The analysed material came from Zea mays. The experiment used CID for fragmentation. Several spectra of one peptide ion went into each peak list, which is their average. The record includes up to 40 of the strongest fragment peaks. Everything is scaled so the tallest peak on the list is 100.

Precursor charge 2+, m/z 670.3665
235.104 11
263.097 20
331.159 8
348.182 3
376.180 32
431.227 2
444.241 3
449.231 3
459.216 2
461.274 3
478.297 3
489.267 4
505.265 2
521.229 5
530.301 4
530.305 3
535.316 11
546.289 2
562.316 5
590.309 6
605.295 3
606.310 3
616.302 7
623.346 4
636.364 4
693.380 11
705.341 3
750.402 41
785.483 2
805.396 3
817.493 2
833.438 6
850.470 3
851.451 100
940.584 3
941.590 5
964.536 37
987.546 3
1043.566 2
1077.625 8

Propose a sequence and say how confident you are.
N[Deamidated]FLITGGTGFLAK
P(correct): 0.99

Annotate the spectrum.
* 478.297 = y4
* 535.316 = y5
* 636.364 = y6
* 693.380 = y7
* 750.402 = y8
* 851.451 = y9
* 964.536 = y10
* 1077.625 = y11
* 263.097 = b2
* 376.180 = b3
* 489.267 = b4
* 590.309 = b5
* 805.396 = b8
* 461.274 = y4-NH3
* 833.438 = y9-H2O
* 530.305 = y11-H2O 2+
* 235.104 = a2
* 348.182 = a3
* 562.316 = a5

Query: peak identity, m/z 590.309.
mz=590.309; ion=b5; description=the first 5 residues (NFLIT), charge 1+

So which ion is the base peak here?
m/z 851.451 corresponds to y9, i.e. the last 9 residues (TGGTGFLAK), charge 1+.

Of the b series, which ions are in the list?
b2, b3, b4, b5 and b8.